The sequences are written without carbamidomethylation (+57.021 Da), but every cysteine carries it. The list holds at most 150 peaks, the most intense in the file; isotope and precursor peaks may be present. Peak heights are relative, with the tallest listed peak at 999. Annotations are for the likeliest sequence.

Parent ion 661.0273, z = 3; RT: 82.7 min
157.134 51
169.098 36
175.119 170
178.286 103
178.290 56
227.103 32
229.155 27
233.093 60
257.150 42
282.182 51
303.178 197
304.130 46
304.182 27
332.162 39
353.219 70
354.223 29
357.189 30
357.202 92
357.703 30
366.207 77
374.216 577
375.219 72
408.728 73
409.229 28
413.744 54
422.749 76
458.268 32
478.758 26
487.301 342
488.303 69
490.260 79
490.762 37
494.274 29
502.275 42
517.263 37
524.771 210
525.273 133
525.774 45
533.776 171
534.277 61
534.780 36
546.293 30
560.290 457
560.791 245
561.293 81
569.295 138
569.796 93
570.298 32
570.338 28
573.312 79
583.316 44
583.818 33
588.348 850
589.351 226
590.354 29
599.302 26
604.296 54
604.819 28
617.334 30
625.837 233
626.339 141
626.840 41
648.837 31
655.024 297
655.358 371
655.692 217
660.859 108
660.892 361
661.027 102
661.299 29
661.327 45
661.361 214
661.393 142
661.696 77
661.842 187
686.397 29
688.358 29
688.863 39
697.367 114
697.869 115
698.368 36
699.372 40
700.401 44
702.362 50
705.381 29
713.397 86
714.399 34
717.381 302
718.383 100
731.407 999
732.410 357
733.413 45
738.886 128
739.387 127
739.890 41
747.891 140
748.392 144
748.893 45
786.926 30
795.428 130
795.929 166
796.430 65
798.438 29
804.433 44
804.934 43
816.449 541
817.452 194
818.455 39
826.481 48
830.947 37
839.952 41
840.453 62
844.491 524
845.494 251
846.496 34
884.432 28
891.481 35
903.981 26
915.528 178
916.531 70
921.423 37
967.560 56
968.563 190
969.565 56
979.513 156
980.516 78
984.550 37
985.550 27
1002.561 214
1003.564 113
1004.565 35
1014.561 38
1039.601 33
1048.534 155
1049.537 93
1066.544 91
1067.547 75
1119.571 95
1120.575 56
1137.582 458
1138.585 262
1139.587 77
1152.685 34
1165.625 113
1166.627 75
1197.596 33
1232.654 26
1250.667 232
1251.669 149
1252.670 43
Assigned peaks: {"175.119": "y1 +R", "303.178": "y2 +Q", "374.216": "y3 +A", "487.301": "y4 +L", "588.348": "y5 +T", "731.407": "y6 +E(+14.02)", "366.207": "y6²⁺", "844.491": "y7 +L", "422.749": "y7²⁺", "915.528": "y8 +A", "458.268": "y8²⁺", "1002.561": "y9 +S", "1165.625": "y10 +Y", "583.316": "y10²⁺", "517.263": "b5", "604.296": "b6 +S", "717.381": "b7 +I", "816.449": "b8 +V", "408.728": "b8²⁺", "979.513": "b9 +Y", "490.260": "b9²⁺", "1066.544": "b10 +S", "533.776": "b10²⁺", "1137.582": "b11 +A", "569.295": "b11²⁺", "1250.667": "b12 +L", "625.837": "b12²⁺", "697.367": "b13²⁺ +E(+14.02)", "747.891": "b14²⁺ +T", "804.433": "b15²⁺ +L", "839.952": "b16²⁺ +A", "903.981": "b17²⁺ +Q", "357.189": "y3-NH3", "570.338": "y5-H2O", "713.397": "y6-H2O", "357.202": "y6-H2O²⁺", "826.481": "y7-H2O", "413.744": "y7-H2O²⁺", "984.550": "y9-H2O", "699.372": "b7-H2O", "798.438": "b8-H2O", "1048.534": "b10-H2O", "524.771": "b10-H2O²⁺", "1119.571": "b11-H2O", "560.290": "b11-H2O²⁺", "1232.654": "b12-H2O", "688.358": "b13-H2O²⁺", "738.886": "b14-H2O²⁺", "795.428": "b15-H2O²⁺", "830.947": "b16-H2O²⁺", "655.024": "precursor-H2O³⁺", "661.027": "precursor³⁺", "229.155": "internal LE(+14.02)-CO", "257.150": "internal LE(+14.02)", "304.182": "y2+i", "357.703": "y6-H2O²⁺+i", "375.219": "y3+i", "409.229": "b8²⁺+i", "488.303": "y4+i", "490.762": "b9²⁺+i", "525.273": "b10-H2O²⁺+i", "525.774": "b10-H2O²⁺+2i", "534.277": "b10²⁺+i", "534.780": "b10²⁺+2i", "560.791": "b11-H2O²⁺+i", "561.293": "b11-H2O²⁺+2i", "569.796": "b11²⁺+i", "570.298": "b11²⁺+2i", "583.818": "y10²⁺+i", "589.351": "y5+i", "590.354": "y5+2i", "626.339": "b12²⁺+i", "626.840": "b12²⁺+2i", "655.358": "precursor-H2O³⁺+i", "655.692": "precursor-H2O³⁺+2i", "661.361": "precursor³⁺+i", "661.696": "precursor³⁺+2i", "688.863": "b13-H2O²⁺+i", "697.869": "b13²⁺+i", "698.368": "b13²⁺+2i", "714.399": "y6-H2O+i", "718.383": "b7+i", "732.410": "y6+i", "733.413": "y6+2i", "739.387": "b14-H2O²⁺+i", "739.890": "b14-H2O²⁺+2i", "748.392": "b14²⁺+i", "748.893": "b14²⁺+2i", "795.929": "b15-H2O²⁺+i", "796.430": "b15-H2O²⁺+2i", "804.934": "b15²⁺+i", "817.452": "b8+i", "818.455": "b8+2i", "840.453": "b16²⁺+i", "845.494": "y7+i", "846.496": "y7+2i", "916.531": "y8+i", "980.516": "b9+i", "985.550": "y9-H2O+i", "1003.564": "y9+i", "1004.565": "y9+2i", "1049.537": "b10-H2O+i", "1067.547": "b10+i", "1120.575": "b11-H2O+i", "1138.585": "b11+i", "1139.587": "b11+2i", "1166.627": "y10+i", "1251.669": "b12+i", "1252.670": "b12+2i"}
Proposed peptide: KSTAESIVYSALE(+14.02)TLAQR 90%
Molecular formula: C86H145N23O30
Calculated mass: 1980.0528 Da
Precursor mass error: +3.7 ppm
Bond coverage: 13 of 17
Source protein: Small ribosomal subunit protein uS7 (rpsG, P66607)
Neutral mass: 1980.060 Da

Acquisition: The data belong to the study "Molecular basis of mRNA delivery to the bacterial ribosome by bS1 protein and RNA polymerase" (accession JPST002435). Organism(s): Escherichia coli. Sample conditions: fraction: peptide SEC fraction 8. Peptides were produced with trypsin as the protease. Recorded with HCD fragmentation (instrument: Orbitrap Fusion Lumos).